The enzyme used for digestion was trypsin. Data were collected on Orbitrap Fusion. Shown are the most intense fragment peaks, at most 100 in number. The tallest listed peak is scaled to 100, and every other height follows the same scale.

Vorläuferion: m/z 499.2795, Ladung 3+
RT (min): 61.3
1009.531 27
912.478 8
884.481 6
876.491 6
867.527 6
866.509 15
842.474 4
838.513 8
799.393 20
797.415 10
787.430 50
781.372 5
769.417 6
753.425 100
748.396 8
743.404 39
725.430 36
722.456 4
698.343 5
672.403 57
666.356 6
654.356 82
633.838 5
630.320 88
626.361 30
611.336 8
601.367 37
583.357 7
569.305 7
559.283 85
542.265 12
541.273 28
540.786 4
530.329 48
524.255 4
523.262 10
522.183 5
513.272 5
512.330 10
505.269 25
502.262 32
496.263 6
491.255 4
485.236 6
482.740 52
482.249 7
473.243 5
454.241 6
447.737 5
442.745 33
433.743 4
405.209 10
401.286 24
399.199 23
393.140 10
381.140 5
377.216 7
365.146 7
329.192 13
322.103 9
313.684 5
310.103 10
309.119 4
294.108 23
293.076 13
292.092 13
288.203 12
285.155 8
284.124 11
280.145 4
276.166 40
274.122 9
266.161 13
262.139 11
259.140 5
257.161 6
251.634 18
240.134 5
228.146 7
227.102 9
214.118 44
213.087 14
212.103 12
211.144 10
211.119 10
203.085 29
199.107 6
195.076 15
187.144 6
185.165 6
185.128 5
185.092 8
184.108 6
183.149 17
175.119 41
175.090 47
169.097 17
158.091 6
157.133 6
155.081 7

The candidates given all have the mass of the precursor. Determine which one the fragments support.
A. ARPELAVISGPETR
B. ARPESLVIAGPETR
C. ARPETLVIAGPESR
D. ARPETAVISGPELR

Candidate B: ARPESLVIAGPETR. b and y ions with a match: 9 for A, 17 for B, 3 for C and 4 for D.

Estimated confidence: very strong, 99%
Identified fragments:
- b7, 753.43
- y6, 630.32
- y5, 559.28
- b6, 654.36
- y1, 175.12
- y2, 276.17
- y7, 743.40
- a7, 725.43
- y4, 502.26
- a6, 626.36
- b5, 541.27
- y4 2+, 251.63
- b8, 866.51
- int. GPE, 284.12
- b5-H2O, 523.26
- y3, 405.21
- b2-NH3, 211.12
- a8, 838.51
- b7 2+, 377.22
- b2, 228.15
- y4-NH3, 485.24
- y1-NH3, 158.09
- b4, 454.24
- y2-NH3, 259.14
- y8, 842.47
- y5 2+, 280.15